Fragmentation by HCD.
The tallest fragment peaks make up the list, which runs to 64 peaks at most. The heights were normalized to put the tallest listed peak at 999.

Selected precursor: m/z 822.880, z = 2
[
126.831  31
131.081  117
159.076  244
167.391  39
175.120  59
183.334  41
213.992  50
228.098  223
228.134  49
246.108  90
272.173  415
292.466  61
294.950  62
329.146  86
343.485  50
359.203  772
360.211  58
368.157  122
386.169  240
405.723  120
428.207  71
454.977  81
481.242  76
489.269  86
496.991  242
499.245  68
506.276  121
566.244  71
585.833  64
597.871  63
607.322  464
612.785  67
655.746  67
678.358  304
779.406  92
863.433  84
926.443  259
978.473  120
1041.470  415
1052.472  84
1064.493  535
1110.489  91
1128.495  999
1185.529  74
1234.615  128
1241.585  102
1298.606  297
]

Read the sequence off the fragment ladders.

Given a precursor m/z of 822.880 and a charge of 2+, the neutral mass equals 1643.745 Da.

From a start of water plus a proton (19.018), the y ions read from the C-terminal end:
y1 175.120: +156.102 = R
y2 272.173: +97.053 = P
y3 359.203: +87.030 = S
y4 506.276: +147.073 = F
y5 607.322: +101.046 = T
y6 678.358: +71.036 = A
y7 779.406: +101.048 = T
y8 926.443: +147.037 = M(+15.99)
y9 1041.470: +115.027 = D
y10 1128.495: +87.025 = S
y11 1241.585: +113.090 = L/I
y12 1298.606: +57.021 = G
What remains between the final y ion and the whole peptide (MH+)? 346.15 = residues left unassigned

Reading from the N-terminal end, the b series starts at a proton (1.007):
b2 159.076: +158.069 = a gap that fits A + S, or G + T (order open)
b3 246.108: +87.032 = S

b 246.108 plus y 1298.606 differs from the neutral mass plus two protons by 101.05 = T

These singly charged ions give only part of the sequence: <gap 158.069>STGLSDM[Oxidation]TATFSPR. L = Leu or Ile.

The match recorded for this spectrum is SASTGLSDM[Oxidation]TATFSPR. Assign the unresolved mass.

158.069 Da is SA, whose residues add up to 158.069.
The peptide's calculated mass is 1643.746 Da.

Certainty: almost certain, 99%
Matched peaks: 131.081 a2, 159.076 b2, 175.120 y1, 228.098 b3-18, 246.108 b3, 272.173 y2, 329.146 b4-18, 359.203 y3, 386.169 b5-18, 506.276 y4, 607.322 y5, 612.785 y11-17^2, 678.358 y6, 779.406 y7, 926.443 y8, 1041.470 y9, 1110.489 y10-18, 1128.495 y10, 1234.615 y12-64, 1241.585 y11, 1298.606 y12